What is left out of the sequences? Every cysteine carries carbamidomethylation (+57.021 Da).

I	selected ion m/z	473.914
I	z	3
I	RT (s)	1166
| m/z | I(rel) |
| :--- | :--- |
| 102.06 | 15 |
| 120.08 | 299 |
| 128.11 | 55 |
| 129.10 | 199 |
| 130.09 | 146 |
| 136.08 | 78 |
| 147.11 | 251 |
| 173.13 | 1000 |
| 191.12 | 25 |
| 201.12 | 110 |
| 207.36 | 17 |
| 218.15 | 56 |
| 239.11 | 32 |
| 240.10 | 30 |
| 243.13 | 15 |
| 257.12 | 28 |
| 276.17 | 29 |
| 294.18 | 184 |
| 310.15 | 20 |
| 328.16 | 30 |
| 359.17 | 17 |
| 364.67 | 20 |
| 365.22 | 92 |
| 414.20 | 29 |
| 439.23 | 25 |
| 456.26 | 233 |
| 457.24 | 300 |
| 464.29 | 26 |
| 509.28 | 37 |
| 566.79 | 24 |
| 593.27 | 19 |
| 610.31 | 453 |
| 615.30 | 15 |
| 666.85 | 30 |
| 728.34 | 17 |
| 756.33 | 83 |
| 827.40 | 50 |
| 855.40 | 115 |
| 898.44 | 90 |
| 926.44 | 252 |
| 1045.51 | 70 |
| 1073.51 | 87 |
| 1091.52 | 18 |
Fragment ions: 147.11 (y1), 294.18 (y2), 365.22 (y3), 464.29 (y4), 509.28 (y8 2+), 566.79 (y9 2+), 610.31 (y10 2+), 666.85 (y11 2+), 201.12 (b2), 129.10 (y1-H2O), 130.09 (y1-NH3), 276.17 (y2-H2O), 173.13 (a2), 359.17 (int. SDR), 120.08 (immonium F), 136.08 (immonium Y)
Hits: {"SLSDRFSYVAFK": 0.99}
Modifications: none
Theoretical neutral mass: 1418.7194 Da
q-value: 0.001
Order not fixed by the main ion series: R5-Y8

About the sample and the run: The protein sample was treated with trypsin for digestion. For these measurements the instrument was Q Exactive HF and fragmentation was done by HCD.